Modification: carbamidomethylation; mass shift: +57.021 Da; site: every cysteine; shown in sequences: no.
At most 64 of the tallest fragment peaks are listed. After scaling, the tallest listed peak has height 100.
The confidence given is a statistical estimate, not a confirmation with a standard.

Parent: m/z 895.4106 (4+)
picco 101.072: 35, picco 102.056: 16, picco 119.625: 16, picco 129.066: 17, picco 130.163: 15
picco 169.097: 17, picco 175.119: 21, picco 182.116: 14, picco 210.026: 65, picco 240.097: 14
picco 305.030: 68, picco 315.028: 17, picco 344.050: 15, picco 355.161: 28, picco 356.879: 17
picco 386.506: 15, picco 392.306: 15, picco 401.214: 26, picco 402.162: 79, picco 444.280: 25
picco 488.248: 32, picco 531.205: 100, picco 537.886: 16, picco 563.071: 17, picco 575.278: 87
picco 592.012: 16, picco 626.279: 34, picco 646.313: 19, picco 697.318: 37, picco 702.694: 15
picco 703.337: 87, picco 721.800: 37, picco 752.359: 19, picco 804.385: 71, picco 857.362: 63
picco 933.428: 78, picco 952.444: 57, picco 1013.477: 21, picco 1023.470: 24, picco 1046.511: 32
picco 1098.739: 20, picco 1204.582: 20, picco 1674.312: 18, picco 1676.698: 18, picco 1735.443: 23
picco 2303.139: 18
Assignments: {"175.119": "y1", "401.214": "y3", "488.248": "y4", "575.278": "y5", "646.313": "y6", "703.337": "y7", "804.385": "y8", "933.428": "y9", "1046.511": "y10", "1013.477": "y20 2+", "402.162": "b4", "531.205": "b5", "857.362": "b8", "129.066": "GA internal", "169.097": "AP internal", "355.161": "QPE internal", "626.279": "PEQAAE internal", "101.072": "immonium Q", "102.056": "immonium E"}
Best match: DSQAEPTQPEQAAEAPAEGGPQTNQLETGASSPER
Posterior probability: 90%
PTMs: none
Elemental formula: C145H228N44O62
Calculated monoisotopic mass: 3577.6041 Da
Matched intensity: 57%
Bonds covered: 13 of 34
Protein match: Zinc finger and BTB domain-containing protein 20 (ZBTB20, Q9HC78)
Location: 401-435
Protein's organism: Homo sapiens
Observed mass: 3577.613 Da
Residues the ladder does not order: D1-A4, P6-Q8, P9-A15, P16-Q25, P33-E34

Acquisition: Sample organism: Homo sapiens. Recorded for this sample: strain: U2OS; material: cells; method: Q Exactive HF. The digestion used trypsin. Precursors were fragmented using HCD.